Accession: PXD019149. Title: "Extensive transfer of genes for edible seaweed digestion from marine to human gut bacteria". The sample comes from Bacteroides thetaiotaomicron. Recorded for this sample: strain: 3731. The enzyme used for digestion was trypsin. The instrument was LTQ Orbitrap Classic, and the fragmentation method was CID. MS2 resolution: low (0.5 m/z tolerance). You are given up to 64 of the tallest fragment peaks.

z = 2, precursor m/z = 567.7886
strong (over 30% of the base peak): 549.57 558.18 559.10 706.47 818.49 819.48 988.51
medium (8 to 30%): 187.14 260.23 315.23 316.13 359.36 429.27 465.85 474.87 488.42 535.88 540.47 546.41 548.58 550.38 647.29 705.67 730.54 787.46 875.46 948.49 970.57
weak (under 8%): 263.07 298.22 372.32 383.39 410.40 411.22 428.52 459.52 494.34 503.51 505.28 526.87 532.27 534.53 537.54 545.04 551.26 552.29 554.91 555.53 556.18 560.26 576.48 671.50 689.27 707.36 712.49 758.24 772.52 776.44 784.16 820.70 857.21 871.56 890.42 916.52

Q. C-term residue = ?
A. K, lysine.

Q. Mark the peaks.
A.
m/z 260.23: y2 +LK
m/z 359.36: y3 +V
m/z 488.42: y4 +E
m/z 706.47: y6 +M[+15.9949]A
m/z 819.48: y7 +L
m/z 410.40: y7++
m/z 948.49: y8 +E
m/z 474.87: y8++
m/z 532.27: y9++ +D
m/z 187.14: b2 +AD
m/z 316.13: b3 +E
m/z 429.27: b4 +L
m/z 647.29: b6 +M[+15.9949]A
m/z 776.44: b7 +E
m/z 875.46: b8 +V
m/z 988.51: b9 +L
m/z 465.85: y8-H2O++
m/z 298.22: b3-H2O
m/z 411.22: b4-H2O
m/z 758.24: b7-H2O
m/z 970.57: b9-H2O
m/z 559.10: p-H2O++
m/z 707.36: y6 isotope

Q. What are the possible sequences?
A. ADELM[+15.9949]AEVLK, probability 99%

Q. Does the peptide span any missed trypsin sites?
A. No site was missed.